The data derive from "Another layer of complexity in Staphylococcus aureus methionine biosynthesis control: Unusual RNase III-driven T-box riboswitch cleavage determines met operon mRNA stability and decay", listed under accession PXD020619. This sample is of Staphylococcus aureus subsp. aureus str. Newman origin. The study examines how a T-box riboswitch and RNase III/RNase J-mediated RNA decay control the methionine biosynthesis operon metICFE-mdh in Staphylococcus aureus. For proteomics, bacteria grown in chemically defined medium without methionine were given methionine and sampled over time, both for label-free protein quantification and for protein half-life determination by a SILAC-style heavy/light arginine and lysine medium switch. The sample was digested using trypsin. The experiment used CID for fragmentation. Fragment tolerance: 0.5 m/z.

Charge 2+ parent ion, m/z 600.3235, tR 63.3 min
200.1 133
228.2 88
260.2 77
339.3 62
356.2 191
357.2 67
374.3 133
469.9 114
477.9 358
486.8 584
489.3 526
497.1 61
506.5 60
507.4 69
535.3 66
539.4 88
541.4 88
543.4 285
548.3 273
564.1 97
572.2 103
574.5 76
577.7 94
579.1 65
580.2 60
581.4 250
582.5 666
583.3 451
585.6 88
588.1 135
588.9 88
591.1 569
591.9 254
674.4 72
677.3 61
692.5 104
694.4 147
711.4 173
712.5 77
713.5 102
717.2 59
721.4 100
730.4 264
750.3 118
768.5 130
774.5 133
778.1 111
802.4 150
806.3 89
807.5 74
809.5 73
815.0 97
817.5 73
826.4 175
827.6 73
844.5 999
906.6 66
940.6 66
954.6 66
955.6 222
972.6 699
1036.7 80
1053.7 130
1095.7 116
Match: NLQNQIDNLK, probability 0.99
Protein's organism: Staphylococcus aureus
What each peak is: 200.1 is a2, 228.2 is b2, 260.2 is y2, 339.3 is b3-NH3, 356.2 is b3, 374.3 is y3, 477.9 is y8-H2O²⁺, 486.8 is y8²⁺, 489.3 is y4, 543.4 is y9²⁺, 591.1 is p-H2O²⁺, 694.4 is b6-NH3, 711.4 is b6, 730.4 is y6, 809.5 is b7-NH3, 826.4 is b7, 827.6 is b7+i, 844.5 is y7, 940.6 is b8, 954.6 is y8-H2O, 972.6 is y8, 1053.7 is b9